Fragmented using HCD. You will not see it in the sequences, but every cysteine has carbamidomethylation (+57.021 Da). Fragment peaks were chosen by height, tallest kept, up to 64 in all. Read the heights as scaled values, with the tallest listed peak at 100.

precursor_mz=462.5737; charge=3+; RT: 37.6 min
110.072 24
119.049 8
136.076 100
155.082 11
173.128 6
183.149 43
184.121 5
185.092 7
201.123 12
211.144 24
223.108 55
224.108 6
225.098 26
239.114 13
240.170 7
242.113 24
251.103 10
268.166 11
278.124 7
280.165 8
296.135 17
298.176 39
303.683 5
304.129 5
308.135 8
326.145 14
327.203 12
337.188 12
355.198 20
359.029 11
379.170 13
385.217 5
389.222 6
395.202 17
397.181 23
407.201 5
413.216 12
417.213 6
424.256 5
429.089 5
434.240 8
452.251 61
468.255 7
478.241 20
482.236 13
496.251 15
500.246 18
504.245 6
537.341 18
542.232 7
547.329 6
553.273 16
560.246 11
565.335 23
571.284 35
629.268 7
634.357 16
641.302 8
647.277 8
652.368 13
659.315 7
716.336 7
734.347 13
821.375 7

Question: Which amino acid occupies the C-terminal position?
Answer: G, that is, glycine.

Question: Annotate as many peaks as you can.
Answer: 110.072 -> imm(H) | 136.076 -> imm(Y) | 155.082 -> PG internal | 173.128 -> IS-CO internal | 183.149 -> a2 | 185.092 -> SP internal | 201.123 -> IS internal | 211.144 -> b2 | 223.108 -> SY-CO internal | 224.108 -> SY-CO internal 13C | 225.098 -> SH internal | 239.114 -> HT internal | 242.113 -> SPG internal | 251.103 -> SY internal | 268.166 -> PGL internal | 278.124 -> ASH-H2O internal | 280.165 -> b3-H2O | 296.135 -> ASH internal | 298.176 -> b3 | 308.135 -> SHT-H2O internal | 326.145 -> SHT internal | 355.198 -> ISPG internal | 395.202 -> y4-H2O | 397.181 -> ASHT internal | 413.216 -> y4 | 424.256 -> a5 | 434.240 -> b5-H2O | 452.251 -> b5 | 482.236 -> y5-H2O | 496.251 -> y10++ | 500.246 -> y5 | 537.341 -> a6 | 547.329 -> b6-H2O | 553.273 -> y6-H2O | 565.335 -> b6 | 571.284 -> y6 | 634.357 -> b7-H2O | 652.368 -> b7 | 716.336 -> y7-H2O | 734.347 -> y7 | 821.375 -> y8

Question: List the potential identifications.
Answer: PISPGLSYASHTVG
Certainty: high, 99%

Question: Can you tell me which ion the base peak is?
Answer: mz=136.076; ion=imm(Y); description=the immonium ion of tyrosine

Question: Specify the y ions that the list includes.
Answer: y4, y5, y6, y7, y8 and y10.

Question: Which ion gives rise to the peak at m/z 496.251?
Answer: The ion y10++ accounts for m/z 496.251: the last 10 residues (GLSYASHTVG), charge 2+.